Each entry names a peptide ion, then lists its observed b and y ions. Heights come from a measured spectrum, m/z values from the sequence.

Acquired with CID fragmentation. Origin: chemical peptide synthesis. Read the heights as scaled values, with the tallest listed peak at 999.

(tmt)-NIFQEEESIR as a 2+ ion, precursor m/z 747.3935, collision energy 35
288.203	50	y2
317.164	30	y5^2
344.213	619	b1
375.235	410	y3
457.297	519	b2
504.278	579	y4
604.366	450	b3
633.320	639	y5
732.424	609	b4
762.363	160	y6
861.467	889	b5
890.421	270	y7
990.509	769	b6
1037.490	999	y8
1119.552	659	b7
1150.574	420	y9
1206.584	330	b8
1319.668	130	b9

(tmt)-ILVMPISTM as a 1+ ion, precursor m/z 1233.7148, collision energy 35
343.254	20	b1
456.338	250	b2
548.275	70	y5
555.407	599	b3
679.315	70	y6
686.447	999	b4
783.500	60	b5
891.468	20	y8
896.584	260	b6
983.616	250	b7
1084.664	290	b8

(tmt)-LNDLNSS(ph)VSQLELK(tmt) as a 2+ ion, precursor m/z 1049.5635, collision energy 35
343.254	70	b1
376.276	380	y1
457.297	110	b2
489.360	430	y2
572.324	989	b3
618.402	240	y3
685.408	220	b4
731.486	270	y4
763.905	20	y11^2
799.451	280	b5
821.419	30	y12^2
859.545	170	y5
878.440	30	y13^2
886.483	220	b6
946.577	999	y6
1152.550	20	b8
1212.644	90	y8
1239.582	20	b9
1299.676	70	y9
1367.641	50	b10
1413.719	70	y10
1480.725	60	b11
1526.803	280	y11
1609.767	110	b12
1641.830	40	y12
1722.851	130	b13
1755.873	30	y13

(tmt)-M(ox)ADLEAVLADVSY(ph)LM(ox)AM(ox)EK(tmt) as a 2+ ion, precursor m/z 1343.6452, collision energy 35
376.276	40	y1
377.206	20	b1
448.243	10	b2
505.318	70	y2
563.270	330	b3
652.354	80	y3
676.354	90	b4
723.391	90	y4
805.396	300	b5
856.398	30	y12^2
870.426	80	y5
876.433	340	b6
941.451	40	y14^2
975.502	739	b7
983.510	170	y6
1005.972	30	y15^2
1062.514	30	y16^2
1088.586	549	b8
1120.027	40	y17^2
1155.546	60	y18^2
1159.623	500	b9
1226.540	190	y7
1274.650	819	b10
1313.572	999	y8
1373.718	280	b11
1412.640	490	y9
1460.750	110	b12
1527.667	410	y10
1598.704	320	y11
1703.780	80	b13
1711.789	460	y12
1810.857	140	y13
1816.864	130	b14
1881.894	120	y14
1963.900	50	b15